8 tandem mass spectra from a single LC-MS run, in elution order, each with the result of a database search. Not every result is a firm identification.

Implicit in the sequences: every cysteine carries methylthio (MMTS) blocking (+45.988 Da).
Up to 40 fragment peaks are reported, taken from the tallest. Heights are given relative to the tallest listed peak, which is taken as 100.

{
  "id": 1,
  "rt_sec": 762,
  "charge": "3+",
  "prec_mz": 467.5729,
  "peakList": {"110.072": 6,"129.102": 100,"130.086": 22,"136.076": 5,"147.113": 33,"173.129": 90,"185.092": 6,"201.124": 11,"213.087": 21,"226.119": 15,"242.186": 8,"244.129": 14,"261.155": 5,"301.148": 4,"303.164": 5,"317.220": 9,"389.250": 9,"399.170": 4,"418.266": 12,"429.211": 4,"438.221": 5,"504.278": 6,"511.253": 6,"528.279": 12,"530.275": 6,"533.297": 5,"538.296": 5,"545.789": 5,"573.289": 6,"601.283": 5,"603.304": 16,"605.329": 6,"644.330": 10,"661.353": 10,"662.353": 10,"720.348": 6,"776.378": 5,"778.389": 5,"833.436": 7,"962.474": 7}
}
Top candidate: LKGDNPDQDTGIK
ID confidence: very high, 99%
Modifications: none
Precursor neutral mass: 1399.697 Da
Stretches of unproven order: L1-K2, G3-N5, G11-I12
Peak annotations: y1 147.113, y3 317.220, y4 418.266, y5 533.297, y6 661.353, y7 776.378, b2 242.186, b5 528.279, y1-H2O 129.102, y1-NH3 130.086, y4-NH3++ 201.124, y6-NH3 644.330, b5-NH3 511.253

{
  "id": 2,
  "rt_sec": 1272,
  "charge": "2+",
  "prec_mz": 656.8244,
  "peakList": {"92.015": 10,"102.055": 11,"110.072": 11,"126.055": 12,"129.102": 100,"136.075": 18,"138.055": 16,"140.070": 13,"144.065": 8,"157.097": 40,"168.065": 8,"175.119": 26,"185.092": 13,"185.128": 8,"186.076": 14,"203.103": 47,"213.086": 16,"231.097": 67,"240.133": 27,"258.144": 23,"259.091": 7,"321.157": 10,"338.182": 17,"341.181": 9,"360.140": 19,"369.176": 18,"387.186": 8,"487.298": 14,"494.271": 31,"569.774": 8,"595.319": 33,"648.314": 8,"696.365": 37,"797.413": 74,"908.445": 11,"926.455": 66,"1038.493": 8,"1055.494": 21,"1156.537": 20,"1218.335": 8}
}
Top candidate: GVTEETTTGVYR
ID confidence: very high, 99%
Modifications: none
Precursor neutral mass: 1311.634 Da
Stretches of unproven order: G1-V2, G9-V10
Peak annotations: y1 175.119, y2 338.182, y4 494.271, y5 595.319, y6 696.365, y7 797.413, y8 926.455, y9 1055.494, y10 1156.537, b2 157.097, b3 258.144, b4 387.186, y2-NH3 321.157, y8-H2O 908.445, y10-H2O++ 569.774, b3-H2O 240.133, b4-H2O 369.176, a2 129.102, p-NH3++ 648.314, internal TT-H2O 185.092, internal TT 203.103, internal TE-H2O 213.086, internal TE 231.097, internal EE 259.091, internal TEE 360.140, imm E 102.055, imm Y 136.075

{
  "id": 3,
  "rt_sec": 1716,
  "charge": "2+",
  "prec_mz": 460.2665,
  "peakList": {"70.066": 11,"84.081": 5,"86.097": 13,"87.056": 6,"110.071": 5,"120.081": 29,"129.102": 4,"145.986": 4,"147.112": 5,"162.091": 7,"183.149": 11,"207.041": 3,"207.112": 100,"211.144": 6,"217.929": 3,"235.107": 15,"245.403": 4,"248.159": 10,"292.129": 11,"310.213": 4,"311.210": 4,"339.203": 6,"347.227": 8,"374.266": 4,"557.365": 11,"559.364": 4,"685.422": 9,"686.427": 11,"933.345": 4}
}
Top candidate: SFGAPIVTK
ID confidence: very high, 99%
Modifications: none
Precursor neutral mass: 918.518 Da
Stretches of unproven order: S1-F2, P5-I6
Peak annotations: y1 147.112, y2 248.159, y3 347.227, y5 557.365, y7 685.422, b2 235.107, b3 292.129, y1-H2O 129.102, a2 207.112, internal PI-CO 183.149, internal PI 211.144, internal PIV 310.213, internal GAPI 339.203, imm P 70.066, imm K-NH3 84.081, imm L/I 86.097, imm F 120.081

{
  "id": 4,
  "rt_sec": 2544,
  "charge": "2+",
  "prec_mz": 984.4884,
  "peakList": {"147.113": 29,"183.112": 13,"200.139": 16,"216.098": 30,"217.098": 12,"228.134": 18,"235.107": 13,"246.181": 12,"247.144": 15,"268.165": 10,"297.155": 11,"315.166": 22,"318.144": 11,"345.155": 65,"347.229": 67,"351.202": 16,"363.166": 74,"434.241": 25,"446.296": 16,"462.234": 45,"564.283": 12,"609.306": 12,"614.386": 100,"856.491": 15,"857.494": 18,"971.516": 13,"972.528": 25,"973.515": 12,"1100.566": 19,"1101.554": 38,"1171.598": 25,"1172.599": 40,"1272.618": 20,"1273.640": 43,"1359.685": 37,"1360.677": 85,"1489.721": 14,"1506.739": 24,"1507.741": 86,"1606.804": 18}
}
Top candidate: FSQVFSTAEDNQPAVTVK
ID confidence: very high, 99%
Modifications: none
Precursor neutral mass: 1966.962 Da
Stretches of unproven order: F1-S2, S6-T7, N11-Q12, P13-A14
Peak annotations: y1 147.113, y2 246.181, y3 347.229, y4 446.296, y6 614.386, y8 856.491, y9 971.516, y10 1100.566, y11 1171.598, y13 1359.685, y14 1506.739, b2 235.107, b3 363.166, b4 462.234, b5 609.306, y14-NH3 1489.721, b2-H2O 217.098, b3-H2O 345.155, a4 434.241, internal QV-CO 200.139, internal SQ 216.098, internal QV 228.134, internal VF 247.144, internal PAV 268.165, internal QPA 297.155, internal SQV 315.166

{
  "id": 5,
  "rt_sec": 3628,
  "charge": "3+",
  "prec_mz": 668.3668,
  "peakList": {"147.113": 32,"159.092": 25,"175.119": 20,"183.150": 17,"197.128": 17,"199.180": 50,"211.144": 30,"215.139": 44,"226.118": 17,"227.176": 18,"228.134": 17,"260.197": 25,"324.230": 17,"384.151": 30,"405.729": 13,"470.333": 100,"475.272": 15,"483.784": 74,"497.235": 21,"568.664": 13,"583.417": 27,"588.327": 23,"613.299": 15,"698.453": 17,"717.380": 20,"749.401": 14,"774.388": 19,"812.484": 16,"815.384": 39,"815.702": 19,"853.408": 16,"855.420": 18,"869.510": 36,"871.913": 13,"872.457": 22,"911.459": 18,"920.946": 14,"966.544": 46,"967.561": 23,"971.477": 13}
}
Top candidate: ELLNKYEFPGNDIPIIK
ID confidence: very high, 99%
Modifications: none
Precursor neutral mass: 2002.079 Da
Stretches of unproven order: E1-F8, P14-I15
Peak annotations: y1 147.113, y2 260.197, y4 470.333, y5 583.417, y6 698.453, y7 812.484, y8 869.510, y9++ 483.784, b15++ 872.457, y9-NH3++ 475.272, a2 215.139, internal IP-CO 183.150, internal LL-CO 199.180, internal IP 211.144, internal LL 227.176, internal LN 228.134, internal IPI 324.230, internal PGND 384.151, internal PGNDI 497.235

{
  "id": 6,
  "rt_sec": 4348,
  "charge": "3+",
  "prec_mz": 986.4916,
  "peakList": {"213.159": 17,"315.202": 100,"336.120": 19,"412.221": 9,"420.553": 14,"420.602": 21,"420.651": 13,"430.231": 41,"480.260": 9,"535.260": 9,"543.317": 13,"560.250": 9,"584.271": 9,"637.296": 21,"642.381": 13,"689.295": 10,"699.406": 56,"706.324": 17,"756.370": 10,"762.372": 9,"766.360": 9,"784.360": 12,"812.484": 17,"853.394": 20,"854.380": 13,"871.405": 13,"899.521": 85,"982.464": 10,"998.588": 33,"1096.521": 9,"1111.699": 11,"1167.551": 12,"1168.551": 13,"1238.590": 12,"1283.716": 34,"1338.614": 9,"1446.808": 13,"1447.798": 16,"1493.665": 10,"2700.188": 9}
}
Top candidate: VLAGSGNYGYNAADGTYGDLVSLGVLDPAK
ID confidence: very high, 99%
Modifications: none
Precursor neutral mass: 2956.453 Da
Stretches of unproven order: V1-L2, A3-Y8, G9-Y10, D14-T16, G18-L20, P28-K30
Peak annotations: y3 315.202, y4 430.231, y5 543.317, y6 642.381, y7 699.406, y8 812.484, y9 899.521, y10 998.588, y13 1283.716, y14 1446.808, b2 213.159, b8 762.372, b10 982.464, b11 1096.521, b12 1167.551, b13 1238.590, y4-H2O 412.221, b16-H2O 1493.665, internal YGD 336.120, b12 iso1 1168.551

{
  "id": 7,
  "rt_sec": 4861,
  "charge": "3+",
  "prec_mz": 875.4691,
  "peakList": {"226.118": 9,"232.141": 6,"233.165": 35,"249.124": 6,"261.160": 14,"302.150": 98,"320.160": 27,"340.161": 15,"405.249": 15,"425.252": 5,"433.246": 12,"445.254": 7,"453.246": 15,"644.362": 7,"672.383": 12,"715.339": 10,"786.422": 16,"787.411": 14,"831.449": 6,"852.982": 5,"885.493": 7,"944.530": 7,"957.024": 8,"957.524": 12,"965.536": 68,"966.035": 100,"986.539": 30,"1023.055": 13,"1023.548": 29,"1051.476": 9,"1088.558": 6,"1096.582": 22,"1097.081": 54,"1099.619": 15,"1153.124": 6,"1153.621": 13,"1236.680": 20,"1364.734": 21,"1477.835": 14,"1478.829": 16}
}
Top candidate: ATFIFDPQNIIQHITVNNLNVGR
ID confidence: very high, 99%
Modifications: none
Precursor neutral mass: 2623.385 Da
Stretches of unproven order: A1-F3, P7-Q8, N9-I10, N18-L19, N20-V21, G22-R23
Peak annotations: y2 232.141, y4 445.254, y6 672.383, y7 786.422, y8 885.493, y9 986.539, y10 1099.619, y11 1236.680, y12 1364.734, y13 1477.835, y15++ 852.982, y17++ 965.536, y18++ 1023.055, y19++ 1096.582, y20++ 1153.124, b3 320.160, b4 433.246, y17-NH3++ 957.024, b3-H2O 302.150, a4 405.249, internal PQ 226.118, internal FI-CO 233.165, internal TF 249.124, internal FI 261.160, internal PQN 340.161, internal PQNI 453.246, y17-NH3++ iso1 957.524, y17++ iso1 966.035, y19++ iso1 1097.081, y20++ iso1 1153.621, y13 iso1 1478.829

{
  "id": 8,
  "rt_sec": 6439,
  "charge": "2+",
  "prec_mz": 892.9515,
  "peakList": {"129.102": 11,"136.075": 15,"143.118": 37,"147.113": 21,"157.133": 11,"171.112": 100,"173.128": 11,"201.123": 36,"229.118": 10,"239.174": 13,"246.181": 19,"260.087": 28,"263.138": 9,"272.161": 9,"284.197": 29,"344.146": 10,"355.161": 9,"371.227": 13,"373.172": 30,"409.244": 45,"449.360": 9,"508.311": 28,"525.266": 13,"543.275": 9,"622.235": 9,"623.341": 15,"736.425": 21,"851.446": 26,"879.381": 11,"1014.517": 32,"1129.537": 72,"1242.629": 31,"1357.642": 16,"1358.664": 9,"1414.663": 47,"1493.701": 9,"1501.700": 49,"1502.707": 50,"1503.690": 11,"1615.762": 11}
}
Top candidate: IGLSICGEYSVLSGVNK
ID confidence: low, 45%
Lower-ranked matches: none of these - low, 55%
Precursor neutral mass: 1783.888 Da
Peak annotations: y1 147.113, y13 1414.663, y14 1501.700, b2 171.112, b3 284.197, b4 371.227, y1-H2O 129.102, a2 143.118, imm Y 136.075, y14 iso1 1502.707

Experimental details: Proteins were cut into peptides with trypsin. Instrument used: Q Exactive.